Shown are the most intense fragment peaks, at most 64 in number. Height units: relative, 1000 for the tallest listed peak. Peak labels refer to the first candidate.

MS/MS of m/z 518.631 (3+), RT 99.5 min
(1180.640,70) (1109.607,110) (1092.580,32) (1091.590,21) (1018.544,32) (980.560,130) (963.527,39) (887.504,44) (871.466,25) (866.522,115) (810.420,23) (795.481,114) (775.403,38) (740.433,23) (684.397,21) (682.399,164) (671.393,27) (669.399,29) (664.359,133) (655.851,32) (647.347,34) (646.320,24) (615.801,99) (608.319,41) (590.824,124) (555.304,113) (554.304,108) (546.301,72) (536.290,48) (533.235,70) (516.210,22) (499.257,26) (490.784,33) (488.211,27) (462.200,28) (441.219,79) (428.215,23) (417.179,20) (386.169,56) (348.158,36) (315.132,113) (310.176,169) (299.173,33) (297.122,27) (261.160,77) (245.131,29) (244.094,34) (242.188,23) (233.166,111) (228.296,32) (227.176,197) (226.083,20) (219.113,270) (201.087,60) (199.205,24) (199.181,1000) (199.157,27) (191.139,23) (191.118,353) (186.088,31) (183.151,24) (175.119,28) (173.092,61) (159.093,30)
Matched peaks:
y2: 310.176
y3: 441.219
y4: 554.304
y5: 682.399
y6: 795.481
y7: 866.522
y8: 980.560
y8^2: 490.784
y9: 1109.607
y9^2: 555.304
y10: 1180.640
y10^2: 590.824
y11^2: 664.359
b2: 227.176
y4-18: 536.290
y8-17: 963.527
y9-18: 1091.590
y9-17: 1092.580
y9-18^2: 546.301
y11-17^2: 655.851
a2: 199.181
internal-AE-28: 173.092
internal-NA: 186.088
internal-FA-28: 191.118
internal-AE: 201.087
internal-FA: 219.113
internal-EN-18: 226.083
internal-IF-28: 233.166
internal-IK: 242.188
internal-EN: 244.094
internal-LM: 245.131
internal-IF: 261.160
internal-AEN-18: 297.122
internal-NAI: 299.173
internal-AEN: 315.132
internal-FAE: 348.158
internal-AENA: 386.169
internal-ENAI: 428.215
internal-FAEN: 462.200
Proposed peptide: LIFAENAIKLMYK, probability 99%
Share of listed intensity explained: 84%
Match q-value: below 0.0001
Precursor neutral mass: 1552.871 Da
Order taken from the database: Y12-K13

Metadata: The biological material was derived from Bombyx mori. Experimental condition: material: whole animal; time: pupa, day 3 post-pupation; stage: pupa. The proteins underwent trypsin digestion. The measurements used Orbitrap Exploris 480 as the mass spectrometer and HCD for fragmentation.